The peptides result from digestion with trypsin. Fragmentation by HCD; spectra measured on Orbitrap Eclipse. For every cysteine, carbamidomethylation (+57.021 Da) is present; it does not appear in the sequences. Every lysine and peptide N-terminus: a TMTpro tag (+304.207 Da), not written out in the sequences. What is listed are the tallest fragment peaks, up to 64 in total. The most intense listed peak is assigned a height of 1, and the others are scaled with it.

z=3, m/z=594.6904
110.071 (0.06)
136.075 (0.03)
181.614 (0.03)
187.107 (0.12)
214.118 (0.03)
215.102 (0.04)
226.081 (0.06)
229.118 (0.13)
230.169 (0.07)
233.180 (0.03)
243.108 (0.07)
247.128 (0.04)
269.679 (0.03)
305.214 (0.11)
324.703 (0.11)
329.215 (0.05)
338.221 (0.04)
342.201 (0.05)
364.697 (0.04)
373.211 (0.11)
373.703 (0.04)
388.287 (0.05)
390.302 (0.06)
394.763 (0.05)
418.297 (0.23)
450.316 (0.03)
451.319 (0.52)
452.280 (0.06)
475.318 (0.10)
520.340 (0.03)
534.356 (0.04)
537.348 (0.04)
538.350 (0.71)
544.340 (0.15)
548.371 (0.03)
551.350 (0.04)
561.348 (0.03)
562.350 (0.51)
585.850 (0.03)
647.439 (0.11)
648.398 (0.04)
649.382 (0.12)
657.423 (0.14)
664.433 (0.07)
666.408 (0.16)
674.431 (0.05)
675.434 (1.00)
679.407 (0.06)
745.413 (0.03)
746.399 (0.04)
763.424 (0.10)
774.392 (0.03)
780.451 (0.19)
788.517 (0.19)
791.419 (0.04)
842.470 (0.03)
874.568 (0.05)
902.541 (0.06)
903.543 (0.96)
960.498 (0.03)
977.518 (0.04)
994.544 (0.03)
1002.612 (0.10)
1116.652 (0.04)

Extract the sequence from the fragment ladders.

The precursor is at m/z 594.6904, its charge is 3+, and its neutral mass is 1781.049 Da.

With water plus a proton (19.018) as the starting point, the y ladder from the C-terminus reads:
y1 451.319: +432.301 = K(+304.21)
y2 538.350: +87.031 = S
y3 666.408: +128.058 = Q
y4 780.451: +114.043 = N
y6 994.544: +214.093 = a gap that could be D + V
Last y ion to whole peptide (MH+): 787.51 = a stretch of undetermined residues

b series | from N-terminus | start H+ (1.007):
b1 418.297: +417.290 = L/I with the terminal +304.21
b2 475.318: +57.021 = G
b3 562.350: +87.032 = S
b4 675.434: +113.084 = L/I
b5 788.517: +113.083 = L/I
b6 903.543: +115.026 = D
b7 1002.612: +99.069 = V
b8 1116.652: +114.040 = N
(MH+ - H2O) less the final b ion: 647.39 = a stretch of undetermined residues

The match is IGSLIDVNQSK (calculated mass 1781.054 Da). Caveat: nothing in these steps tells L from I.

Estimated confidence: firm
Peak assignments:
675.434  b4
903.543  b6
538.350  y2
451.319  y1
562.350  b3
418.297  b1
780.451  y4
788.517  b5
666.408  y3
544.340  b3-H2O
657.423  b4-H2O
229.118  internal ID
187.107  internal DV-CO
649.382  y3-NH3
324.703  y3-H2O++
647.439  a4
305.214  intact tag
763.424  y4-NH3
475.318  b2
1002.612  b7
243.108  internal NQ
390.302  a1
342.201  internal LID
1116.652  b8
534.356  a3
648.398  y3-H2O
215.102  internal DV
977.518  y6-NH3
520.340  y2-H2O
214.118  internal VN
269.679  y2++
994.544  y6